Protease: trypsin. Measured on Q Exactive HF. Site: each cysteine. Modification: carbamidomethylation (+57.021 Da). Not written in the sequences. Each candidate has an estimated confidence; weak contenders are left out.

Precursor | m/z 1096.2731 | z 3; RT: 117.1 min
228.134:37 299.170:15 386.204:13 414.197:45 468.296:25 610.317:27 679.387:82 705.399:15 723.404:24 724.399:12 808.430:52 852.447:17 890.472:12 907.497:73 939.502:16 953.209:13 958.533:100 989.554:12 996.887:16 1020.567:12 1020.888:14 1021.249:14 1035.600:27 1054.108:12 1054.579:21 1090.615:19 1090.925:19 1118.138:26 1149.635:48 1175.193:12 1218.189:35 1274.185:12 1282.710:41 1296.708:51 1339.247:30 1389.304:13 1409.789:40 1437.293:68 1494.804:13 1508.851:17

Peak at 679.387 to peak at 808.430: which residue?
Subtraction gives 129.043, which matches the residue mass of glutamate (E) (129.043).

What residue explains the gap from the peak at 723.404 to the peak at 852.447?
Gap 129.043: glutamate (E), residue mass 129.043.

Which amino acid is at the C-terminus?
Arginine, written R.

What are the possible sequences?
AGVADPVIESLKEAGIEVVLFNKVEPNPPVR
Conf.: secure

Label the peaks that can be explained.
468.30  y_4
679.39  y_6
808.43  y_7
907.50  y_8
1035.60  y_9
1149.64  y_10
1296.71  y_11
1409.79  y_12
705.40  y_12(2+)
1508.85  y_13
989.55  y_18(2+)
1118.14  y_20(2+)
1218.19  y_22(2+)
1282.71  y_23(2+)
1339.25  y_24(2+)
1437.29  y_26(2+)
1494.80  y_27(2+)
1020.57  y_28(3+)
228.13  b_3
299.17  b_4
414.20  b_5
610.32  b_7
723.40  b_8
852.45  b_9
939.50  b_19(2+)
890.47  y_8-NH3
1274.19  y_23-NH3(2+)
386.20  a_5